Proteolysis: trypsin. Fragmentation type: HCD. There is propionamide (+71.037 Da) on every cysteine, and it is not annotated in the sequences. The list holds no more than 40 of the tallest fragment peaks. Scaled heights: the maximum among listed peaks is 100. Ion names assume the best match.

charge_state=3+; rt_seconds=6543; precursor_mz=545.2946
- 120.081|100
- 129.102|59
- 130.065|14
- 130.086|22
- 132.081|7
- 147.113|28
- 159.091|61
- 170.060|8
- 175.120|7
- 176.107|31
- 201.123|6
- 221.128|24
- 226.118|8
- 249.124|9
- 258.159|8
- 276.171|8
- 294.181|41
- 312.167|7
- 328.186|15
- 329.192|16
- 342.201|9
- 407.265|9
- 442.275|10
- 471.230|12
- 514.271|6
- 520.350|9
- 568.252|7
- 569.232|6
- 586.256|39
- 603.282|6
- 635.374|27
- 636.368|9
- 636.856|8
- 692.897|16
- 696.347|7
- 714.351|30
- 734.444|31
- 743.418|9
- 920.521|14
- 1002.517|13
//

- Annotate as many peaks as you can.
  147.113 y1; 294.181 y2; 407.265 y3; 520.350 y4; 635.374 y5; 734.444 y6; 920.521 y7; 471.230 b4; 586.256 b5; 714.351 b6; 129.102 y1-H2O; 130.086 y1-NH3; 276.171 y2-H2O; 568.252 b5-H2O; 569.232 b5-NH3; 696.347 b6-H2O; 328.186 int. VDL; 342.201 int. DLI; 120.081 immonium F; 159.091 immonium W

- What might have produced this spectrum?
  1. QRGEDKWVDLIFK [very strong, 99%]

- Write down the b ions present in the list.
  b4, b5 and b6.

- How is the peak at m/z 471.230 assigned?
  Peak m/z 471.230 -> b4: the first 4 residues (QRGE), charge 1+.

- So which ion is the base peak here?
  The peak at m/z 120.081 is assigned to immonium F, which represents the immonium ion of phenylalanine.

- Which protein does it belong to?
  Elongation factor Tu, chloroplastic (tufA, A0A891ZN32, Phaeocystis globosa), residues 188 to 200.